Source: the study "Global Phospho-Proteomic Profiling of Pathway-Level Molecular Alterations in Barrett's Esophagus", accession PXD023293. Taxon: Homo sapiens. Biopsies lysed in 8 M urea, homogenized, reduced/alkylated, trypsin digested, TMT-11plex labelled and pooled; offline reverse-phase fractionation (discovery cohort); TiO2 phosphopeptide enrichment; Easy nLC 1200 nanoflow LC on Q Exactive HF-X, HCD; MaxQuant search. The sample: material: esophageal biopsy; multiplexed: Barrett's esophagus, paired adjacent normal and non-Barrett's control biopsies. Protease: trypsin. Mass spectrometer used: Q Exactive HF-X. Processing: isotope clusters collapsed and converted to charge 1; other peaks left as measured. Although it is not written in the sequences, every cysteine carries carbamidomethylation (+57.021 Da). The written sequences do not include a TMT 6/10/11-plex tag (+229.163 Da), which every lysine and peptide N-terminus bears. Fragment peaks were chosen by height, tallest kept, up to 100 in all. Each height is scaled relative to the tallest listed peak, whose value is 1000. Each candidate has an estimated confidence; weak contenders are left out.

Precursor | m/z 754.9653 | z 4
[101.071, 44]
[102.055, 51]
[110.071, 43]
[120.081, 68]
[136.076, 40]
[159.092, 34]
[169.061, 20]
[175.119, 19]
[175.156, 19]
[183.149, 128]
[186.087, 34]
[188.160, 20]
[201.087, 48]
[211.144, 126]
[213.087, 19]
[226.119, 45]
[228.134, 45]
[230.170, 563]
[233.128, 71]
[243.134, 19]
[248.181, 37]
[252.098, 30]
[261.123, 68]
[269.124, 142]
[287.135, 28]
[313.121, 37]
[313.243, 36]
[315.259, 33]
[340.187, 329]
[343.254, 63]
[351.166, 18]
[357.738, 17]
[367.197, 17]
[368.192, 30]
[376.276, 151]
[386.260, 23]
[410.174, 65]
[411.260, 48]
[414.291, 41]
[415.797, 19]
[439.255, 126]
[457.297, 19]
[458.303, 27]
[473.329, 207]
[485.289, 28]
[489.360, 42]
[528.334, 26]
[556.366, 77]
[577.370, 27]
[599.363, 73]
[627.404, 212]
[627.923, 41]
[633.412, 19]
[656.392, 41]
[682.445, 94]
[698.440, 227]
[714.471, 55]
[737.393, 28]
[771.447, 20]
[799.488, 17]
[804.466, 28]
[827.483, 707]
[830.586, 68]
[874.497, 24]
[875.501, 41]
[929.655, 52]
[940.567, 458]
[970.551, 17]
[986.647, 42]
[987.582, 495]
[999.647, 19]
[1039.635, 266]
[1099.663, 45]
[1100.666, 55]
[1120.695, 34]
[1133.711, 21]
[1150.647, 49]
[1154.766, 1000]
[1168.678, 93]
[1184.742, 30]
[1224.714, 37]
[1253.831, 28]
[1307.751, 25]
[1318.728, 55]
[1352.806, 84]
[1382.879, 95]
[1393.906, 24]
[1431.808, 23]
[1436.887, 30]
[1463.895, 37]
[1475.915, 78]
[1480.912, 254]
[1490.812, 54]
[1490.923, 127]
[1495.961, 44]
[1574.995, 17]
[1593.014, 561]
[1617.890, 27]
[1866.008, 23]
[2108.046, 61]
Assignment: LNVAAELVQGTVPLEVPQVKPK [0.99]
Elemental formula: C130[13C]12H241N30[15N]3O37 | Precursor error: +0.5 ppm | Intensity explained: 67% | Bonds covered: 18 of 21 | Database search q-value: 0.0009 | Species: Homo sapiens | Measured neutral mass: 3015.832 Da | Residues whose order the peaks leave open: Q9-G10, T11-V12, P17-Q18
Peak assignments:
  101.071 Imm-Q
  102.055 Imm-E
  183.149 int PL-CO
  186.087 int QG
  201.087 int AE
  211.144 int PL
  226.119 int PQ
  228.134 int VQ
  230.170 whole tag
  243.134 int EL
  269.124 int QGT-H2O
  287.135 int QGT
  315.259 a(1)
  340.187 int PLE
  343.254 b(1)
  376.276 y(1)
  411.260 int TVPL
  415.797 y(3)^2
  439.255 int VPLE
  457.297 b(2)
  473.329 y(2)
  556.366 b(3)
  627.404 b(4)
  682.445 int PQVK
  698.440 b(5)
  799.488 a(6)
  827.483 b(6)
  830.586 y(3)
  929.655 y(4)
  940.567 b(7)
  1039.635 b(8)
  1154.766 y(6)
  1224.714 b(10)
  1253.831 y(7)
  1307.751 b(11)-H2O
  1382.879 y(8)
  1495.961 y(9)
  1574.995 y(10)-H2O
  1593.014 y(10)